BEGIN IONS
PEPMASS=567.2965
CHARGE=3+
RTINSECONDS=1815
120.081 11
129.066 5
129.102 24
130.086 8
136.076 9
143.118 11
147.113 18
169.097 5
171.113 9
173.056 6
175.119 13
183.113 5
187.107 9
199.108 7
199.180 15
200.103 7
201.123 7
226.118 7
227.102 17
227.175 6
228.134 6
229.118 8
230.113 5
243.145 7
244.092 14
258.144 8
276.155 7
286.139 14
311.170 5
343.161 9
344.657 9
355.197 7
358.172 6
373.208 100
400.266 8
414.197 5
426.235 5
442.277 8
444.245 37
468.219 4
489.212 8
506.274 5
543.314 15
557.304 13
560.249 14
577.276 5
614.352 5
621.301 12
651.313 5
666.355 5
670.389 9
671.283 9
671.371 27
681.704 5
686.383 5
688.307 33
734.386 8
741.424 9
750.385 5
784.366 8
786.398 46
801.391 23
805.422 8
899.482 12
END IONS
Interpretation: NKDMAQLLDGAVAPEK
Certainty: confident, 99%
Monoisotopic mass: 1698.8611 Da
Precursor error: +3.9 ppm
Matched intensity: 78%
Cleavages seen: 14 of 15
Protein's organism: Aliivibrio salmonicida
Neutral mass: 1698.868 Da
What each peak is:
int GA: 129.066
y1-H2O: 129.102
y1-NH3: 130.086
int AV-CO: 143.118
y1: 147.113
int AP: 169.097
int AV: 171.113
int DG: 173.056
y3++: 187.107
int PE-CO: 199.108
int LL-CO: 199.180
int AQ: 200.103
int LD-CO: 201.123
b2-NH3: 226.118
int PE: 227.102
int LL: 227.175
int GAV: 228.134
int LD: 229.118
b2: 243.145
int DGA: 244.092
y2-H2O: 258.144
y2: 276.155
int LDG: 286.139
int DGAV: 343.161
b6++: 344.657
y3-H2O: 355.197
b3: 358.172
y3: 373.208
y4-H2O: 426.235
y4: 444.245
b4: 489.212
y5: 543.314
b5: 560.249
y6: 614.352
b6-NH3: 671.283
y7: 671.371
b6: 688.307
b7-NH3: 784.366
y8: 786.398
b7: 801.391
y9: 899.482

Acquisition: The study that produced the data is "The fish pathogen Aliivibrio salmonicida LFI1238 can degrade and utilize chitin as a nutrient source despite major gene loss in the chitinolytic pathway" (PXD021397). Biological source: Aliivibrio salmonicida LFI1238. Conditions of this sample: strain: LFI1238; medium: minimal medium with 1% beta-chitin as sole carbon source; time: mid-exponential phase. Protease for the digest: trypsin. For these measurements the instrument was Q Exactive and fragmentation was done by HCD.